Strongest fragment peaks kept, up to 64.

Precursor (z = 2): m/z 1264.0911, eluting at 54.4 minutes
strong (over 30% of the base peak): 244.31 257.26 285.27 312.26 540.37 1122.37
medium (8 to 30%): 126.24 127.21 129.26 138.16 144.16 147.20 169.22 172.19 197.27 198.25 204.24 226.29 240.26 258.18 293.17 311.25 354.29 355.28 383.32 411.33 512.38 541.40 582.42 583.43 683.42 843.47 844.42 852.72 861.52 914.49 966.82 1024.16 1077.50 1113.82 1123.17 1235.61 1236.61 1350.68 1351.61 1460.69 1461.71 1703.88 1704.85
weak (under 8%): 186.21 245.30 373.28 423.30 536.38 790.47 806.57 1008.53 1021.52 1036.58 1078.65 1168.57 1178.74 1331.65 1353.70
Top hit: (cam)-NIPVDVEPQKDGTYAC(cam)FYEPK - 0.90
PTMs: carbamidomethylation on the N-terminus and carbamidomethylation on C16 | Molecular formula: C113H167N27O37S | Share of listed intensity explained: 59% | Backbone bonds with an ion: 15 of 20 | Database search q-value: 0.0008 | Neutral mass: 2526.168 Da | Order not shown by the fragments: P3-V4, V6-E7, P8-K10, G12-T13
Peaks accounted for: a2 at 257.26, y19++ at 1122.37, y2 at 244.31, b2 at 285.27, y10 at 1235.61, y14++ at 852.72, y3-H2O at 355.28, a1 at 144.16, y2-H2O at 226.29, y10 isotope at 1236.61, b1 at 172.19, y12-H2O at 1460.69, y6 at 843.47, y17++ at 1024.16, y7 at 914.49, y11 at 1350.68, y14 at 1703.88, y1-H2O at 129.26, y14 isotope at 1704.85, a3 at 354.29, y8 at 1077.50, y16++ at 966.82, y5 at 683.42, y1 at 147.20, y6 isotope at 844.42, y11 isotope at 1351.61, y4 at 536.38, y8 isotope at 1078.65, a9 at 1021.52, b12-H2O at 1331.65, b7-H2O at 806.57, y3 at 373.28

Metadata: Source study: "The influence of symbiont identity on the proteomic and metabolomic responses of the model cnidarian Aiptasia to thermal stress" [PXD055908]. Organism(s): Exaiptasia diaphana. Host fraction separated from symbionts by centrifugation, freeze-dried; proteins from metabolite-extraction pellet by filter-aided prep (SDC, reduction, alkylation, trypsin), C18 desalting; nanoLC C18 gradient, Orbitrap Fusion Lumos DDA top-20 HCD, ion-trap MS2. The sample: material: host tissue fraction (symbionts removed). Proteolysis: trypsin. Instrument: Orbitrap Fusion Lumos (fragmentation by HCD). Fragments were measured at unit resolution, so match them within 0.5 m/z.